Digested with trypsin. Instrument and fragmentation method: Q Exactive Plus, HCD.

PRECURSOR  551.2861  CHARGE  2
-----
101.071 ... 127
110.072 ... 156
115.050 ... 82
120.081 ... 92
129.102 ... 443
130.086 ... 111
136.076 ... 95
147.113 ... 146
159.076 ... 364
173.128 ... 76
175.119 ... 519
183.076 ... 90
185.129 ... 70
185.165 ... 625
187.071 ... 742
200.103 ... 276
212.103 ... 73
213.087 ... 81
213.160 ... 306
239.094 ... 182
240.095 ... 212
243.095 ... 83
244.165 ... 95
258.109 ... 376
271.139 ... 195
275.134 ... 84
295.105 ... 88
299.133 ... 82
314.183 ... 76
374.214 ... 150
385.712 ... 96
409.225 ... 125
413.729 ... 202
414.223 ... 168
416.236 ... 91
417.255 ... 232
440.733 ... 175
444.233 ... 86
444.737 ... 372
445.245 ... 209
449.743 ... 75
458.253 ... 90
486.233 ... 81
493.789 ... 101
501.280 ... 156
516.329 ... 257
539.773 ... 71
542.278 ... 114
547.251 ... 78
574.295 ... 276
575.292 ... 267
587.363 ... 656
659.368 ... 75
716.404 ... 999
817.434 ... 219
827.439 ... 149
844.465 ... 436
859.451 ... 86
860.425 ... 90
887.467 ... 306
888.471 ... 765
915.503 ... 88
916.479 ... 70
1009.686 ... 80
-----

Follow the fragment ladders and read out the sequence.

The precursor, m/z 551.2861 with charge state 2+, has neutral mass 1100.558 Da.

The y series goes from the C-terminus, and its starting value is water plus a proton (19.018):
y1 175.119: +156.101 = R
y? 417.255: +242.136 = a gap, perhaps E + L/I, or K + N
y? 516.329: +99.074 = V
y? 587.363: +71.034 = A
y? 716.404: +129.041 = E
y? 844.465: +128.061 = Q
y? 915.503: +71.038 = A
The last y ion falls 186.06 short of MH+, which corresponds to a gap, perhaps W, or A + D, or E + G

The b series is read from the N-terminus and starts from a proton (1.007):
b? 187.071: +186.064 = a gap, perhaps W, or A + D, or E + G
b? 258.109: +71.038 = A

What the steps support is [186.064 Da]AQEAV[242.136 Da]R; they leave the rest open.

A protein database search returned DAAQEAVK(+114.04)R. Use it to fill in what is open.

186.064: DA, 186.064 by calculation
242.136: K(+114.04), 242.138 by calculation
Total: 1100.557 Da calculated, 1100.558 Da from the precursor.

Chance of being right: 0.99
Assigned peaks: y1 = 175.119 | y2 = 417.255 | y3 = 516.329 | y4 = 587.363 | y5 = 716.404 | y6 = 844.465 | y7 = 915.503 | y7(2+) = 458.253 | b2 = 187.071 | b3 = 258.109 | y6-NH3 = 827.439 | y6-H2O(2+) = 413.729 | y6-NH3(2+) = 414.223 | y7-NH3(2+) = 449.743 | b3-H2O = 240.095 | a2 = 159.076 | prec-H2O(2+) = 542.278 | int AQ = 200.103 | int AAQ = 271.139 | immonium Q = 101.071